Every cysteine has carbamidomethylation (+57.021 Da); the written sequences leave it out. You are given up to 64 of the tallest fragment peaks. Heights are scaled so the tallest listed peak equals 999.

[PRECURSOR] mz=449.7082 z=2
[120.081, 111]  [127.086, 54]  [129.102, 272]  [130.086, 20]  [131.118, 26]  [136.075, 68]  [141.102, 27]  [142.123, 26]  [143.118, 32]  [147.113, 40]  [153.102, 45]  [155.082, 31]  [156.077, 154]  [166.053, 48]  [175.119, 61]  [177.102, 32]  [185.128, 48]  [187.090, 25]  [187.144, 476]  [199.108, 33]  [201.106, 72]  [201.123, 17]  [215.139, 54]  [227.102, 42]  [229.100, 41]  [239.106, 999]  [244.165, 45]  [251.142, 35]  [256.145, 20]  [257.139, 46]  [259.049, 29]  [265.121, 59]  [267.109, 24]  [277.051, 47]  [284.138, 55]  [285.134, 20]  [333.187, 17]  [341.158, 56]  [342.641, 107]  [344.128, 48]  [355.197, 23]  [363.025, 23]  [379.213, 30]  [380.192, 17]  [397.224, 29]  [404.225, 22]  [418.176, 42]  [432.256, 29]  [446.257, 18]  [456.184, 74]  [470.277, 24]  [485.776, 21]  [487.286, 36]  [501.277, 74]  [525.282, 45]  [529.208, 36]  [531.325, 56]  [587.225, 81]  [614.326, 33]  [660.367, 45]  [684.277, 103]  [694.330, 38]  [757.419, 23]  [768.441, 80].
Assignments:
156.077 → y(1) +H
284.138 → y(2) +Q
341.158 → y(3) +G
456.184 → y(4) +D
587.225 → y(5) +M
684.277 → y(6) +P
342.641 → y(6)++
215.139 → b(2) +TI
267.109 → y(2)-NH3
187.144 → a(2)
344.128 → internal PMD
529.208 → internal PMDGQ
Peptide call: TIPMDGQH
Estimated confidence: 0.99
Calculated monoisotopic mass: 897.4015 Da; Neutral mass: 897.402 Da; Stretches of unproven order: T1-I2

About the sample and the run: Sampled organism(s): Homo sapiens. Digestion of the proteins employed trypsin. The instrument was Q Exactive HF, and the fragmentation method was HCD.